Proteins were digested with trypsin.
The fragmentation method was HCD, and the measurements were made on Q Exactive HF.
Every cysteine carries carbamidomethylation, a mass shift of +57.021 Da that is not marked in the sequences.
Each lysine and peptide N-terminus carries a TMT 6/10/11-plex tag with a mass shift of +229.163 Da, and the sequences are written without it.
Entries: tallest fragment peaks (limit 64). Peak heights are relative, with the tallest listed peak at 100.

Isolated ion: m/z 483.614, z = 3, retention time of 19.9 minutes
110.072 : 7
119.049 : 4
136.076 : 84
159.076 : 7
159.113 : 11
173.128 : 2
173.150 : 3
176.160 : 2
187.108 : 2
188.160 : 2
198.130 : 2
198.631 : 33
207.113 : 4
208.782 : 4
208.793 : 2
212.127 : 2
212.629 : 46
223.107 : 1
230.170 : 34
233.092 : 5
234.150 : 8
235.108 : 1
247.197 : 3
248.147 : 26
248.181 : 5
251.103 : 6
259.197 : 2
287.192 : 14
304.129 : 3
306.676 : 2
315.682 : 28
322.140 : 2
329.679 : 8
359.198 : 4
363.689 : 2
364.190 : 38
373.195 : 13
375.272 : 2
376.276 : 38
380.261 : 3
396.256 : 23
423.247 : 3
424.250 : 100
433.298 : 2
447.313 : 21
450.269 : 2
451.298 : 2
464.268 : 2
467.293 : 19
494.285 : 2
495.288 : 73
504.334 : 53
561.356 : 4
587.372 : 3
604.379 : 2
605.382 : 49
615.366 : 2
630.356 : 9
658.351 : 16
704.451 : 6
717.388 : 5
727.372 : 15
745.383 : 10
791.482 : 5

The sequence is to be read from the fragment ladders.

For the precursor at m/z 483.614 in charge state 3+, the neutral mass is 1447.820 Da.

Stepping through the y ions from the C-terminus, beginning from water plus a proton (19.018):
y1 376.276: +357.258 = K(+229.16)
y2 447.313: +71.037 = A
y3 504.334: +57.021 = G
y4 605.382: +101.048 = T
y5 704.451: +99.069 = V
y6 791.482: +87.031 = S
Last y ion to whole peptide (MH+): 657.35 = an open gap

b series from the N-terminal end, starting value H+ (1.007):
b1 287.192: +286.185 = G with the terminal +229.16
b2 424.250: +137.058 = H
b3 495.288: +71.038 = A
b4 658.351: +163.063 = Y
b5 745.383: +87.032 = S

The spectrum matches GHAYSVTGAK, whose calculated mass is 1447.819 Da.

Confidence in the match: 99%
What each peak is: 110.072 imm(H), 136.076 imm(Y), 159.076 int. TG, 159.113 int. SV-CO, 187.108 int. SV, 207.113 int. AY-CO, 212.629 b2++, 223.107 int. YS-CO, 230.170 tag ion, 233.092 int. YS-H2O, 235.108 int. AY, 248.147 b3++, 251.103 int. YS, 259.197 a1, 287.192 b1, 304.129 int. AYS-H2O, 322.140 int. AYS, 329.679 b4++, 364.190 b5-H2O++, 373.195 b5++, 376.276 y1, 396.256 a2, 424.250 b2, 447.313 y2, 467.293 a3, 495.288 b3, 504.334 y3, 587.372 y4-H2O, 605.382 y4, 630.356 a4, 658.351 b4, 704.451 y5, 717.388 a5, 727.372 b5-H2O, 745.383 b5, 791.482 y6